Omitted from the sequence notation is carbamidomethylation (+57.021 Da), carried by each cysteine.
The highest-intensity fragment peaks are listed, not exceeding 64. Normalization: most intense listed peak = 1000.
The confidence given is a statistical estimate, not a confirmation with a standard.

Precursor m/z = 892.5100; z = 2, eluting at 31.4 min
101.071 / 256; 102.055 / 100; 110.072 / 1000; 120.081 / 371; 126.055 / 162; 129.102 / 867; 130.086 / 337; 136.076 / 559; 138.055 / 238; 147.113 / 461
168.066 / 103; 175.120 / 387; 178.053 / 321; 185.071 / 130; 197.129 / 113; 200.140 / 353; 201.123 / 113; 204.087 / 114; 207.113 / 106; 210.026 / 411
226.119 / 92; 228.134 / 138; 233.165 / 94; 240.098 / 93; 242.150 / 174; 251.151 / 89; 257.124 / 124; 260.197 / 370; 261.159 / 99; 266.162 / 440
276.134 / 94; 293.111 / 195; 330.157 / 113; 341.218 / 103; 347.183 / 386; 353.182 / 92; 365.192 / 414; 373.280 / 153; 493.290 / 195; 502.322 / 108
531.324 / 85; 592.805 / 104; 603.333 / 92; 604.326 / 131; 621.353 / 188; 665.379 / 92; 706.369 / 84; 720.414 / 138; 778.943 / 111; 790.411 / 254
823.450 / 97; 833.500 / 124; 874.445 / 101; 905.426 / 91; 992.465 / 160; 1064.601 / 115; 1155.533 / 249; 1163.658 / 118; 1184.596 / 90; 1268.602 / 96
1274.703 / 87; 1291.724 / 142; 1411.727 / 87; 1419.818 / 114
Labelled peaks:
147.11,y1 +K
260.20,y2 +I
373.28,y3 +I
502.32,y4 +E
665.38,y5 +Y
823.45,y7 +SA
1064.60,y9 +IQ
1163.66,y10 +V
1291.72,y11 +Q
1419.82,y12 +K
778.94,y13²⁺ +H
228.13,b2 +NI
365.19,b3 +H
493.29,b4 +K
621.35,b5 +Q
720.41,b6 +V
833.50,b7 +I
1411.73,b12
706.37,b12²⁺
129.10,y1-H2O
130.09,y1-NH3
1274.70,y11-NH3
347.18,b3-H2O
603.33,b5-H2O
604.33,b5-NH3
200.14,a2
242.15,internal IQ
251.15,internal IH
266.16,internal HK
293.11,internal YE
341.22,internal QVI
101.07,Q immonium
102.06,E immonium
110.07,H immonium
136.08,Y immonium
Candidates, best first:
  NIHKQVIQSAYEIIK | 99%
PTMs: none
Elemental formula: C81H134N22O23
Matched intensity: 65%
Backbone bonds with an ion: 12 of 14
Protein: L-lactate dehydrogenase C chain (LDHC, P07864)
Protein positions: 229-243
Residues whose order the peaks leave open: N1-I2, S9-A10

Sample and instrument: The analysed material came from Homo sapiens. Experimental condition: material: ejaculated spermatozoa. Cleavage enzyme: trypsin. Fragmentation method: HCD.